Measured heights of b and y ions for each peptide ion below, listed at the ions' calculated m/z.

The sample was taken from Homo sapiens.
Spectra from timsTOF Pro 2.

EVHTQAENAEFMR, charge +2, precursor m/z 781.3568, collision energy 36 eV
  306.159, Intensität 25 "y2"
  366.177, Intensität 100 "b3"
  453.228, Intensität 83 "y3"
  467.225, Intensität 71 "b4"
  582.270, Intensität 31 "y4"
  595.283, Intensität 40 "b5"
  666.321, Intensität 34 "b6"
  767.350, Intensität 68 "y6"
  795.363, Intensität 25 "b7"
  896.393, Intensität 45 "y7"
  967.430, Intensität 54 "y8"
  1095.489, Intensität 56 "y9"
  1109.486, Intensität 43 "b10"
  1196.536, Intensität 59 "y10"
  1256.554, Intensität 30 "b11"
  1333.595, Intensität 13 "y11"

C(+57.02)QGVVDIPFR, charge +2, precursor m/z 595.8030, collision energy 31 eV
  346.118, Intensität 78 "b3"
  419.240, Intensität 41 "y3"
  445.186, Intensität 72 "b4"
  532.324, Intensität 64 "y4"
  647.351, Intensität 79 "y5"
  746.420, Intensität 66 "y6"
  902.509, Intensität 100 "y8"

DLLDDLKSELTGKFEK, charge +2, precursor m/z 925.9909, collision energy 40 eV
  229.118, Intensität 96 "b2"
  342.202, Intensität 40 "b3"
  423.224, Intensität 60 "y3"
  457.229, Intensität 79 "b4"
  551.319, Intensität 60 "y4"
  572.256, Intensität 62 "b5"
  608.340, Intensität 67 "y5"
  685.340, Intensität 46 "b6"
  709.388, Intensität 15 "y6"
  813.435, Intensität 100 "b7"
  822.472, Intensität 28 "y7"
  900.467, Intensität 67 "b8"
  951.515, Intensität 14 "y8"
  1038.547, Intensität 49 "y9"
  1142.594, Intensität 28 "b10"
  1166.642, Intensität 33 "y10"
  1279.726, Intensität 29 "y11"
  1394.753, Intensität 33 "y12"
  1509.780, Intensität 14 "y13"

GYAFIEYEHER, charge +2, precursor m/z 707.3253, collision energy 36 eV
  221.092, Intensität 55 "b2"
  292.129, Intensität 99 "b3"
  304.162, Intensität 28 "y2"
  439.198, Intensität 84 "b4"
  441.220, Intensität 31 "y3"
  552.282, Intensität 43 "b5"
  570.263, Intensität 22 "y4"
  681.324, Intensität 51 "b6"
  733.326, Intensität 26 "y5"
  844.388, Intensität 18 "b7"
  862.369, Intensität 61 "y6"
  975.453, Intensität 54 "y7"
  1122.521, Intensität 100 "y8"
  1193.559, Intensität 54 "y9"

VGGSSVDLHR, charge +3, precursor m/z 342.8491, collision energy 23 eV
  312.178, Intensität 30 "y2"
  425.262, Intensität 49 "y3"
  540.289, Intensität 43 "y4"
  639.357, Intensität 15 "y5"
  726.389, Intensität 100 "y6"

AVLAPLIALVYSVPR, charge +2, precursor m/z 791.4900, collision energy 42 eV
  272.172, Intensität 24 "y2"
  284.197, Intensität 34 "b3"
  355.234, Intensität 32 "b4"
  371.240, Intensität 49 "y3"
  452.287, Intensität 30 "b5"
  458.272, Intensität 12 "y4"
  565.371, Intensität 44 "b6"
  621.336, Intensität 20 "y5"
  678.455, Intensität 29 "b7"
  720.404, Intensität 51 "y6"
  749.492, Intensität 25 "b8"
  833.488, Intensität 34 "y7"
  904.525, Intensität 39 "y8"
  1017.609, Intensität 13 "y9"
  1130.693, Intensität 26 "y10"
  1227.746, Intensität 100 "y11"
  1298.783, Intensität 12 "y12"
  1411.867, Intensität 23 "y13"

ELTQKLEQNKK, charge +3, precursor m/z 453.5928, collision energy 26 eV
  275.208, Intensität 33 "y2"
  389.251, Intensität 56 "y3"
  444.269, Intensität 100 "y7²⁺"
  508.298, Intensität 40 "y8²⁺"
  517.309, Intensität 39 "y4"
  558.822, Intensität 71 "y9²⁺"
  600.335, Intensität 61 "b5"
  615.364, Intensität 67 "y10²⁺"
  646.352, Intensität 99 "y5"
  759.436, Intensität 29 "y6"
  887.531, Intensität 29 "y7"

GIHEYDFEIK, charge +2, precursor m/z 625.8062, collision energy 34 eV
  260.197, Intensität 94 "y2"
  308.172, Intensität 97 "b3"
  437.214, Intensität 63 "b4"
  536.308, Intensität 39 "y4"
  600.278, Intensität 16 "b5"
  651.335, Intensität 15 "y5"
  715.305, Intensität 15 "b6"
  814.398, Intensität 36 "y6"
  862.373, Intensität 94 "b7"
  943.441, Intensität 100 "y7"
  991.416, Intensität 16 "b8"
  1080.500, Intensität 49 "y8"

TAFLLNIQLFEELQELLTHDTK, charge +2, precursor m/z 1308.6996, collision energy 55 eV
  320.160, Intensität 100 "b3"
  363.187, Intensität 42 "y3"
  433.245, Intensität 49 "b4"
  500.246, Intensität 41 "y4"
  546.329, Intensität 12 "b5"
  601.294, Intensität 78 "y5"
  660.372, Intensität 30 "b6"
  714.378, Intensität 12 "y6"
  773.456, Intensität 32 "b7"
  827.462, Intensität 36 "y7"
  901.514, Intensität 28 "b8"
  956.505, Intensität 14 "y8"
  1014.598, Intensität 15 "b9"
  1084.563, Intensität 16 "y9"
  1161.667, Intensität 15 "b10"
  1197.647, Intensität 31 "y10"
  1326.690, Intensität 12 "y11"
  1455.733, Intensität 28 "y12"
  1602.801, Intensität 12 "y13"